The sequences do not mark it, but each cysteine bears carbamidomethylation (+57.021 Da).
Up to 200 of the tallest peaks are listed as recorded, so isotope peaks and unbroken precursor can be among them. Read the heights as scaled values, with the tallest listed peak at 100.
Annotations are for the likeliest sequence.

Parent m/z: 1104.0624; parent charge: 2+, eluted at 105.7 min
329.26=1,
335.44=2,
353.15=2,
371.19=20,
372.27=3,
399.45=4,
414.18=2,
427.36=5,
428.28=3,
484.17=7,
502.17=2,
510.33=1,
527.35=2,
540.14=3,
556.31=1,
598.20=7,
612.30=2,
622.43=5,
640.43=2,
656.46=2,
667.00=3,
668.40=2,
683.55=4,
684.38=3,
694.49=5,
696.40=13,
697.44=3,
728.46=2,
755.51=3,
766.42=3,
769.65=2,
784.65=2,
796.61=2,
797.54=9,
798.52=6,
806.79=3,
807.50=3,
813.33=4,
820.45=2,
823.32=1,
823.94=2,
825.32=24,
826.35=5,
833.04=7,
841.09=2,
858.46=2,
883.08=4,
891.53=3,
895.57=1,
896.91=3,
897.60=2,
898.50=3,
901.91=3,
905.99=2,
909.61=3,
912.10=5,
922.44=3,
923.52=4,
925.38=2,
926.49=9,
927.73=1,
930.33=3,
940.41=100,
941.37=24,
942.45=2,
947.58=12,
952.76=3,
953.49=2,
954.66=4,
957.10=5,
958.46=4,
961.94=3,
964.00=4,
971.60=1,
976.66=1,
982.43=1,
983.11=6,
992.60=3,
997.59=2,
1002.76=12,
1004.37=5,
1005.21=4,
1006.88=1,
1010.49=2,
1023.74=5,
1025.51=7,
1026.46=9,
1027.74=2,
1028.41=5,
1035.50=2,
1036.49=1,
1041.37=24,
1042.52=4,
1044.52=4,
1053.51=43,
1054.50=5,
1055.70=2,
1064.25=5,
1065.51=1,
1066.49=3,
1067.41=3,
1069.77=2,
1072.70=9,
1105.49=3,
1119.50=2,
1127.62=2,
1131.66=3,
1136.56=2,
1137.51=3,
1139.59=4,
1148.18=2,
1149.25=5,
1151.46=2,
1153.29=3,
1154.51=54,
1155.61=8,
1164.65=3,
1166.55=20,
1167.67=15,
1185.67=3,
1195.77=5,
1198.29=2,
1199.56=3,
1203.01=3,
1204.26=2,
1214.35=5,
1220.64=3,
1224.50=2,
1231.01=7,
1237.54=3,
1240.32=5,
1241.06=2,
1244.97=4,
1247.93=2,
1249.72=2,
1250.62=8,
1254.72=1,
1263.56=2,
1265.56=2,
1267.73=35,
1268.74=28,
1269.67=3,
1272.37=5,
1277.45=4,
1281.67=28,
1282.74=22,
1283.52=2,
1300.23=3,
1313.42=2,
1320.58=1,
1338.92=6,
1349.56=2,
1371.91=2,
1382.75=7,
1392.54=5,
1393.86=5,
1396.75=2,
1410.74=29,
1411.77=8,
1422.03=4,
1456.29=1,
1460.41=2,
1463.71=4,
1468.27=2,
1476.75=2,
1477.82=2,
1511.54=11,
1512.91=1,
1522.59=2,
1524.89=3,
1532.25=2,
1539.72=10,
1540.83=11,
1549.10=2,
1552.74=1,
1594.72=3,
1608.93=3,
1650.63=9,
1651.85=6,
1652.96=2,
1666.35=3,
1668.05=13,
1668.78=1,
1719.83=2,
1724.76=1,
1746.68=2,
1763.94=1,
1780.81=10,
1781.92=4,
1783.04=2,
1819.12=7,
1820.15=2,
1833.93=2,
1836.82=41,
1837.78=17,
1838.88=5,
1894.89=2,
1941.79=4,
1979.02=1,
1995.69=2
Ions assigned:
ion	m/z
y3-H2O	353.15
y3	371.19
y3+i	372.27
b4	427.36
y4	484.17
b6	668.40
y6	696.40
y6+i	697.44
b7	797.54
b7+i	798.52
y7	825.32
y7+i	826.35
a8	898.50
y8-H2O	922.44
b8	926.49
y8	940.41
y8+i	941.37
y16^2	947.58
y9-H2O	1035.50
b9	1041.37
b9+i	1042.52
y9	1053.51
y9+i	1054.50
b10-H2O	1136.56
b10-NH3	1137.51
b10	1154.51
b10+i	1155.61
y10	1166.55
y10+i	1167.67
b11-NH3	1250.62
b11	1267.73
b11+i	1268.74
y11	1281.67
y11+i	1282.74
b12	1382.75
y12-H2O	1392.54
y12	1410.74
y12+i	1411.77
b13	1511.54
y13	1539.72
y13+i	1540.83
y14-NH3	1650.63
y15	1780.81
y15+i	1781.92
b16	1836.82
b16+i	1837.78
Proposed peptides:
1. ALEILQEEDLIDED[-18.0106]DIPVR, tentative
2. ALEILQEEDLIDEDD[-18.0106]IPVR, doubtful
Localization is not certain.
Neutral mass: 2206.110 Da

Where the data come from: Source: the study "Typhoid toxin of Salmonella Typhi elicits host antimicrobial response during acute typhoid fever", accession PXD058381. Source species: Homo sapiens. The sample: material: blood plasma, immunodepleted of 14 abundant proteins. The digestion used trypsin. The peptide ions were fragmented by CID; the mass spectrometer was LTQ Orbitrap Elite. Fragments were measured at unit resolution, so match them within 0.5 m/z.